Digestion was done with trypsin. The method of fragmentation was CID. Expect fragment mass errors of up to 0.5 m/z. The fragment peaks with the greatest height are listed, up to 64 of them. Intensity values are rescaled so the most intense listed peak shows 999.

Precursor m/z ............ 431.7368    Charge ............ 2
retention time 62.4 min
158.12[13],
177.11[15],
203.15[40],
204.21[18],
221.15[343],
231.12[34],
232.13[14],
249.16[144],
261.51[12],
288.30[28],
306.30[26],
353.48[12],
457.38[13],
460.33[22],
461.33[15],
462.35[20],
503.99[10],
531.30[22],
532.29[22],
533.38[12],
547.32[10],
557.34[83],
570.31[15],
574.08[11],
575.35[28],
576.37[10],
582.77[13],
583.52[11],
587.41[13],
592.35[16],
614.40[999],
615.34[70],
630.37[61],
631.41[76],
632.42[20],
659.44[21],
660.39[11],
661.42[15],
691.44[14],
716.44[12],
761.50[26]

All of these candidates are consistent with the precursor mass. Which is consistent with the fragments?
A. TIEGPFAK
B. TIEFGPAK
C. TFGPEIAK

Answer: C (TFGPEIAK). How many b and y ions match? 4 for A, 2 for B and 9 for C.

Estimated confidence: very high, 99%
Fragment annotation: 614.40 (y6), 221.15 (a2), 249.16 (b2), 557.34 (y5), 615.34 (y6+i), 231.12 (b2-H2O), 288.30 (b3-H2O), 761.50 (y7), 306.30 (b3), 460.33 (y4), 532.29 (b5)